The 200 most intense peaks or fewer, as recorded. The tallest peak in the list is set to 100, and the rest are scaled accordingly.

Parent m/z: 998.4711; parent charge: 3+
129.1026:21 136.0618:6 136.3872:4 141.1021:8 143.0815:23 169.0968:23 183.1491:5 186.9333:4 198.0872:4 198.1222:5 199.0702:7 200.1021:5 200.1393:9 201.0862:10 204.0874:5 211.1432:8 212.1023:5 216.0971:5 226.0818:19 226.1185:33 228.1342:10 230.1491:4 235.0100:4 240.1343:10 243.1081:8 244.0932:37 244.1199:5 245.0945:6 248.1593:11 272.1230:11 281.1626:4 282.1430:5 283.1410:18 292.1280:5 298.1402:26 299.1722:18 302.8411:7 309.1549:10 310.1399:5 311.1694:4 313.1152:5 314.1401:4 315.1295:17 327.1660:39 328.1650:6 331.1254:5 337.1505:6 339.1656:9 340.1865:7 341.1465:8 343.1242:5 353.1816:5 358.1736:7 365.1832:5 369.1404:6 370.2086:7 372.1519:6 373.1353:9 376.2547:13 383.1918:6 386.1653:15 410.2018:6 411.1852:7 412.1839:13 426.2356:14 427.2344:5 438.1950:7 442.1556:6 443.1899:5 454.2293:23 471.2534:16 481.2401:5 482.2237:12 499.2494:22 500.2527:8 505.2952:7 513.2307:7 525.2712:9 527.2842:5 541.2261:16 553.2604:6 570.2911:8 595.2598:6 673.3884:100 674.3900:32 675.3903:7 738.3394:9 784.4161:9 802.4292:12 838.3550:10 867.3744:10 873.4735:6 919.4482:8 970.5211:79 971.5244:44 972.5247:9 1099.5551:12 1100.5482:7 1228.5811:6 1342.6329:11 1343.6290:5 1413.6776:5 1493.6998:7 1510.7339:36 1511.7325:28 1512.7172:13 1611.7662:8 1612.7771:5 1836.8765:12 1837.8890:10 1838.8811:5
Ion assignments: 248.1593: y(2), 376.2547: y(3), 505.2952: y(4), 673.3884: y(6), 802.4292: y(7), 873.4735: y(8), 970.5211: y(9), 1099.5551: y(10), 1228.5811: y(11), 1342.6329: y(12), 1413.6776: y(13), 1510.7339: y(14), 1611.7662: y(15), 1836.8765: y(17), 143.0815: b(2), 272.1230: b(3), 386.1653: b(4), 499.2494: b(5), 570.2911: b(6), 129.1026: y(1)-H2O, 230.1491: y(2)-H2O, 784.4161: y(7)-H2O, 1493.6998: y(14)-NH3, 369.1404: b(4)-NH3, 481.2401: b(5)-H2O, 482.2237: b(5)-NH3, 553.2604: b(6)-NH3, 358.1736: a(4), 471.2534: a(5), 283.1410: internal PAN, 298.1402: internal EPA, 299.1722: internal NLA, 309.1549: internal PQT-H2O, 313.1152: internal NES-H2O, 315.1295: internal AEN, 327.1660: internal PQT, 331.1254: internal NES, 372.1519: internal QNE, 373.1353: internal NEE, 412.1839: internal PANE, 426.2356: internal PAEK, 443.1899: internal AQNE, 527.2842: internal PAEKT, 541.2261: internal PANEE, 500.2527: b(5) iso1, 674.3900: y(6) iso1, 675.3903: y(6) iso2, 971.5244: y(9) iso1, 972.5247: y(9) iso2, 1343.6290: y(12) iso1, 1511.7325: y(14) iso1, 1612.7771: y(15) iso1, 1837.8890: y(17) iso1, 1838.8811: y(17) iso2
Putative peptide: AAENLAQNESEPQTPANEEPAEPAEKTK
Est. probability: 0.99
Not ruled out: none found
Formula: C124H197N35O51; Monoisotopic mass: 2992.3898 Da; Mass error: +0.6 ppm; Neutral mass: 2992.391 Da; Order taken from the database: Q7-E11, P12-Q13, P23-A24, T27-K28

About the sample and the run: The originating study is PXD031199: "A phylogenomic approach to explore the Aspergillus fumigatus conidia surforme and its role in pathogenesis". Sample details: material: conidial surface peptides (trypsin shaving); medium: potato dextrose agar. The digesting enzyme was trypsin. The instrument was Q Exactive HF.